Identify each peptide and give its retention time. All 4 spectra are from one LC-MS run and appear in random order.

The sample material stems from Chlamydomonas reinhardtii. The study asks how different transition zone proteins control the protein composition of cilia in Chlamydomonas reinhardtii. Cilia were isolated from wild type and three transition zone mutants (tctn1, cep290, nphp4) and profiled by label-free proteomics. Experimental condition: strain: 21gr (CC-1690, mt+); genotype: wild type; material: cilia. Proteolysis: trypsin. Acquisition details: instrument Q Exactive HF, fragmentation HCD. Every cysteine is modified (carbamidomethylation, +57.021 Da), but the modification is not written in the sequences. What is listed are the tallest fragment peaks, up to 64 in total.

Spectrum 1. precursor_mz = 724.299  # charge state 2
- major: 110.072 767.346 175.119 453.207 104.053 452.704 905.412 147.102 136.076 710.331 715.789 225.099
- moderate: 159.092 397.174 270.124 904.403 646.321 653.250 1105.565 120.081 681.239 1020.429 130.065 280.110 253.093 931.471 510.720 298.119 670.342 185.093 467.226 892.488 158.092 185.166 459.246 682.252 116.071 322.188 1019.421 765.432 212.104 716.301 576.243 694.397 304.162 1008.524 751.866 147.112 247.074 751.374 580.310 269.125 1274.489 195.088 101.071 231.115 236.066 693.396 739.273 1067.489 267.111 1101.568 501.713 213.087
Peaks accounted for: y(1) +R at 175.119, y(2) +E at 304.162, y(3) +Y at 467.226, y(5) +GW at 710.331, y(6) +G at 767.346, y(7) +H at 904.403, y(7)^2+ at 452.704, y(8) +D at 1019.421, b(2) +[-17.0265]-QW at 298.119, b(5) +MDH at 681.239, y(1)-NH3 at 158.092, y(8)-NH3^2+ at 501.713, b(2)-H2O at 280.110, a(2) at 270.124, a(5) at 653.250, parent-NH3^2+ at 715.789, int(HG) at 195.088, int(DH-CO) at 225.099, int(MD) at 247.074, int(DH) at 253.093, immonium Q at 101.071, immonium M at 104.053, immonium H at 110.072, immonium Y at 136.076, immonium W at 159.092
Best candidate: [-17.0265]-QWMDHGGWYER - 99%
Recorded at 100.9 min

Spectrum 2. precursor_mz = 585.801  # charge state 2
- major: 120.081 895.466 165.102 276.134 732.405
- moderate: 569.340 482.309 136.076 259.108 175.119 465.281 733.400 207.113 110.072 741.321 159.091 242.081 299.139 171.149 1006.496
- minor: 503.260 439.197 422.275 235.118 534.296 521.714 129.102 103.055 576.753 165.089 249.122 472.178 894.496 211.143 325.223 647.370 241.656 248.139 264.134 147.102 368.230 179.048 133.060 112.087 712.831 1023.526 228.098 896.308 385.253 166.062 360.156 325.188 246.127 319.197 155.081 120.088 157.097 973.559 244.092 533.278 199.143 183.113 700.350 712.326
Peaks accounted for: y(1) +R at 175.119, y(3) +PL at 385.253, y(4) +P at 482.309, y(4)^2+ at 241.656, y(5) +S at 569.340, y(6) +Y at 732.405, y(7) +Y at 895.466, y(8) +Q at 1023.526, b(2) +FQ at 276.134, b(3) +Y at 439.197, y(3)-NH3 at 368.230, y(4)-NH3 at 465.281, y(8)-NH3 at 1006.496, y(8)-H2O^2+ at 503.260, b(2)-NH3 at 259.108, a(2) at 248.139, int(PL) at 211.143, immonium R-NH3 at 112.087, immonium F at 120.081, immonium Y at 136.076
Best candidate: FQYYSPPLR - 99%
Recorded at 82.6 min

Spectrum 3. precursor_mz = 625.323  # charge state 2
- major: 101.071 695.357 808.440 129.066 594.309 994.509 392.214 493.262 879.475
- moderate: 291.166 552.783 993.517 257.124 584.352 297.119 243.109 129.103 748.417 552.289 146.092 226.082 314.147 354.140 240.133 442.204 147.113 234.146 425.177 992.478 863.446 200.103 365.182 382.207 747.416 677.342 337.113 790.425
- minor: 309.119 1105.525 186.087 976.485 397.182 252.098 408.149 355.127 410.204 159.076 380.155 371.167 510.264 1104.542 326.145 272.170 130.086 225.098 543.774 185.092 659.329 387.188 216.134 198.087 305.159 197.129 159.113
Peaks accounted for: y(1) +K at 147.113, y(2) +S at 234.146, y(3) +G at 291.166, y(4) +T at 392.214, y(5) +T at 493.262, y(6) +T at 594.309, y(7) +T at 695.357, y(8) +L at 808.440, y(9) +A at 879.475, y(10) +N at 993.517, b(2) +GA at 129.066, b(3) +Q at 257.124, b(4) +N at 371.167, b(5) +A at 442.204, y(1)-H2O at 129.103, y(1)-NH3 at 130.086, y(2)-H2O at 216.134, y(7)-H2O at 677.342, y(8)-H2O at 790.425, y(10)-NH3 at 976.485, y(11)-NH3 at 1104.542, y(11)-H2O^2+ at 552.289, y(11)-NH3^2+ at 552.783, b(4)-NH3 at 354.140, b(5)-NH3 at 425.177, a(2) at 101.071, int(TG) at 159.076, int(NA) at 186.087, int(AQ) at 200.103, int(QN) at 243.109, int(AQN) at 314.147
Best candidate: GAQNALTTTTGSK - 99%
Recorded at 9.1 min

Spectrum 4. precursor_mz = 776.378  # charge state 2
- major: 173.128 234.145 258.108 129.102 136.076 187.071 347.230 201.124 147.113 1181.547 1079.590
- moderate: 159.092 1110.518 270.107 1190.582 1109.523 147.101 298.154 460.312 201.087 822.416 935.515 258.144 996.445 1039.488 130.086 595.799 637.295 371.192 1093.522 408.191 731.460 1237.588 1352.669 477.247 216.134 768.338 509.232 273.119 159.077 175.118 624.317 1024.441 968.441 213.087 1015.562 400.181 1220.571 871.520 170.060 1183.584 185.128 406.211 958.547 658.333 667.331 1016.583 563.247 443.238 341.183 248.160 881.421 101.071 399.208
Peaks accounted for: y(1) +K at 147.113, y(3) +MQ at 406.211, y(4) +A at 477.247, y(5) +F at 624.317, y(7) +EQ at 881.421, y(8) +S at 968.441, y(9) +A at 1039.488, y(10) +A at 1110.518, y(11) +A at 1181.547, b(2) +DA at 187.071, b(3) +A at 258.108, b(4) +I at 371.192, y(1)-H2O at 129.102, y(1)-NH3 at 130.086, y(2)-NH3 at 258.144, a(2) at 159.077, immonium Q at 101.071
Best candidate: DAAIAAASEQFAMQK - 99%
Recorded at 89.1 min